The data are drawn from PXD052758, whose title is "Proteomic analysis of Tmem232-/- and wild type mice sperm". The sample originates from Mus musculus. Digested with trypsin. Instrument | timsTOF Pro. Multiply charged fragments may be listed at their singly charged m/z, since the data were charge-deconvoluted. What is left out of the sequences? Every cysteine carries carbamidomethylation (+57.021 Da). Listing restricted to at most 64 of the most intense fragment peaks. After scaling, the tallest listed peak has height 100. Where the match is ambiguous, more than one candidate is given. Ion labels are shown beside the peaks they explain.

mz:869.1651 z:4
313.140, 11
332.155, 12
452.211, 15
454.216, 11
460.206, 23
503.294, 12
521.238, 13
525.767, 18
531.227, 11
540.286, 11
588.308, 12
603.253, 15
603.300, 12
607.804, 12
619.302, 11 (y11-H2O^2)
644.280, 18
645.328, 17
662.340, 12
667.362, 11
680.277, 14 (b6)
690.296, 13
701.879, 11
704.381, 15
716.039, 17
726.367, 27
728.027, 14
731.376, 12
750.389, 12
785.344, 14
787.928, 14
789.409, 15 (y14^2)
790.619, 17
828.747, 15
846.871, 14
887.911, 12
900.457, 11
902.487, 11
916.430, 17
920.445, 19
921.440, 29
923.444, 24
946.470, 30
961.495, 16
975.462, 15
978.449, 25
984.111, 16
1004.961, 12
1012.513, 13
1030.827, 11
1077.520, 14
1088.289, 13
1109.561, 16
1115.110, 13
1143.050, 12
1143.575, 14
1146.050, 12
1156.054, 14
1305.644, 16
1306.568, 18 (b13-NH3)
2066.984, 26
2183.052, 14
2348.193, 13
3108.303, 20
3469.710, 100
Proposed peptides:
- MDAQSFLEAAASTNFPTNKPPPPSPVVQDECK (tentative, 55%)
Neutral mass: 3472.631 Da